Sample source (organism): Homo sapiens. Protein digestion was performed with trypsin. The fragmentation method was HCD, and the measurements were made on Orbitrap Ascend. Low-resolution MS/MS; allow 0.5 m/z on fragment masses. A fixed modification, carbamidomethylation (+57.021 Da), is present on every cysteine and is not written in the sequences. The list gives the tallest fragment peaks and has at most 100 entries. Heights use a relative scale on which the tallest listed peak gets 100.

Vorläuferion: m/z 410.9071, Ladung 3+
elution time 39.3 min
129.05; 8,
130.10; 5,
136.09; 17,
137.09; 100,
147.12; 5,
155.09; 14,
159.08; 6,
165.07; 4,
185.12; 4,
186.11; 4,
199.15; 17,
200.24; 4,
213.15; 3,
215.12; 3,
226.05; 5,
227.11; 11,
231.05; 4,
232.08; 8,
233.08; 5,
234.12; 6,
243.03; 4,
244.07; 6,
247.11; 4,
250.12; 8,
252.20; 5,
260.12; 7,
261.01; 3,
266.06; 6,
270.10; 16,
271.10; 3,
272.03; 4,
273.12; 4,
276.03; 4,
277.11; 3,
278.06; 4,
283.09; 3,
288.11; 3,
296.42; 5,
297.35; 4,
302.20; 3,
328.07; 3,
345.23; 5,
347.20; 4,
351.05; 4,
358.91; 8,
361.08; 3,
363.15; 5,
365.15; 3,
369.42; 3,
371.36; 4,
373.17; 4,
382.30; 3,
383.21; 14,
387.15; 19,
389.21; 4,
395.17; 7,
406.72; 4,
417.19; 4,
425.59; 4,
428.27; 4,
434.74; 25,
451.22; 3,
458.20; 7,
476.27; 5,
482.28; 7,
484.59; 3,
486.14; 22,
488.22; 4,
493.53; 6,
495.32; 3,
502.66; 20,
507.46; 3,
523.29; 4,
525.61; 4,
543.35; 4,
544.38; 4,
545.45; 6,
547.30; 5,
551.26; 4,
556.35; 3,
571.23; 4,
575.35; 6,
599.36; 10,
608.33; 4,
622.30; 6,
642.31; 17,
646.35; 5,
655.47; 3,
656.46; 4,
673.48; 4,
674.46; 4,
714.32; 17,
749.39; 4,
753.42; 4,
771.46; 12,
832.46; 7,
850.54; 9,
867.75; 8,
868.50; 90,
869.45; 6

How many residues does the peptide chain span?
It has 10 residues.

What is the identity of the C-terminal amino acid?
K, that is, lysine.

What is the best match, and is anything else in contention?
LLK[Label:13C(6)15N(2)]PECVLDK[Label:13C(6)15N(2)] - 99%

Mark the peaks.
y1-H2O = 137.09, y7 = 868.50, y7 2+ = 434.74, y8 2+ = 502.66, a2 = 199.15, y5 = 642.31, y2 = 270.10, y1 = 155.09, y3 = 383.21, y6 = 771.46, b2 = 227.11, y4 = 482.28, y7 isotope = 869.45, b6 = 749.39

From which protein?
Stalled ribosome sensor GCN1 (GCN1, Q92616), residues 927 to 936.

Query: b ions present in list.
b2 and b6.